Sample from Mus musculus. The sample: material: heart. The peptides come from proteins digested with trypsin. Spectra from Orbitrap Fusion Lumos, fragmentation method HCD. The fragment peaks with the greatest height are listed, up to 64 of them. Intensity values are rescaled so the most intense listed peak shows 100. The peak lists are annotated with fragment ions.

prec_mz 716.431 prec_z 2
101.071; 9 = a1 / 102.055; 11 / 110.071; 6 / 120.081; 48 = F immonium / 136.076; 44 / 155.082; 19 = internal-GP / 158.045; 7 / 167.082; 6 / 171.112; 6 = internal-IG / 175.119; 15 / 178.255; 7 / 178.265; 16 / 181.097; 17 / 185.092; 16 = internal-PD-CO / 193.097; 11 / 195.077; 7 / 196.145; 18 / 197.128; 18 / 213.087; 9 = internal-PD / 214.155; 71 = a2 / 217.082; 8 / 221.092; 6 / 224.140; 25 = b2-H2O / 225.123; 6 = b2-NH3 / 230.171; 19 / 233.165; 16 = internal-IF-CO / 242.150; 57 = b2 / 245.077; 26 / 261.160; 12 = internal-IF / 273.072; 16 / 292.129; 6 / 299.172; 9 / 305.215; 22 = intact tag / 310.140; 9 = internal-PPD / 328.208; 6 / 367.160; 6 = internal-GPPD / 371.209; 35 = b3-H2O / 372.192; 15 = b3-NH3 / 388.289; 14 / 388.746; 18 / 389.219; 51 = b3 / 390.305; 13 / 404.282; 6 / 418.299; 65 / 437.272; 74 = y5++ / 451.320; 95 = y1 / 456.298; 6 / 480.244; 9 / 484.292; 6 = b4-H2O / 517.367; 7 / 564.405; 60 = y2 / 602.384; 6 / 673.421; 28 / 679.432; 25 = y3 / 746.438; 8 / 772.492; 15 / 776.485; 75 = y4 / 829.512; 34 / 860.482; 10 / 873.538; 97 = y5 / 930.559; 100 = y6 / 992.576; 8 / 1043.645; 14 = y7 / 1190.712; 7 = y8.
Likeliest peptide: QIFIGPPDIK[+304.2071]
Estimated confidence: 99%
Runners-up: n/a
Molecular formula: C62[13C]7H111N13[15N]2O17
Calculated mass: 1430.8458 Da
Matched intensity: 65%
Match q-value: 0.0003
From protein: Mitochondrial inner membrane m-AAA protease component AFG3L2 (Afg3l2, Q8JZQ2)
Location: 471-480
Taxon: Mus musculus
Observed mass: 1430.847 Da